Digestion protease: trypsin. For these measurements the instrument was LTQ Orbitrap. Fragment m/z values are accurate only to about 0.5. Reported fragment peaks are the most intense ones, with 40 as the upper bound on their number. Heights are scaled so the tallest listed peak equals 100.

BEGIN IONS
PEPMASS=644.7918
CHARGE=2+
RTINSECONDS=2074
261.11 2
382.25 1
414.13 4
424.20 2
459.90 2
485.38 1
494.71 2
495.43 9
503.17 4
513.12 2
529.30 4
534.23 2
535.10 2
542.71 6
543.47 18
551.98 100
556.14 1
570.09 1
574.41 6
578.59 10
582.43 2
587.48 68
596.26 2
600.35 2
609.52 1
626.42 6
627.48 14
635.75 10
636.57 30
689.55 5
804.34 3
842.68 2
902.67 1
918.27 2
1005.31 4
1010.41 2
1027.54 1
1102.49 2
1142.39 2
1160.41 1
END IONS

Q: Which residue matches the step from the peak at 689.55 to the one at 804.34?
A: That is a gap of 114.79, so it matches aspartate (D) (residue mass 115.03).

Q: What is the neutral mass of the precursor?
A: 1287.569 Da, which is the difference m/z − 1.00728 multiplied by 2.

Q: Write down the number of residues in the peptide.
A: It contains 12 residues.

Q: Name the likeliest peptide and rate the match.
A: DAPSNDDANKNK
Conf.: 99%
Not ruled out: none

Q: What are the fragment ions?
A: 261.11 -> y2, 542.71 -> y10-H2O(2+), 551.98 -> y10(2+), 574.41 -> y5, 578.59 -> y11-H2O(2+) or y11-NH3(2+), 587.48 -> y11(2+), 600.35 -> b6, 635.75 -> parent-H2O(2+), 636.57 -> parent-NH3(2+), 689.55 -> y6, 804.34 -> y7, 1005.31 -> y9, 1010.41 -> b10-H2O, 1102.49 -> y10, 1142.39 -> b11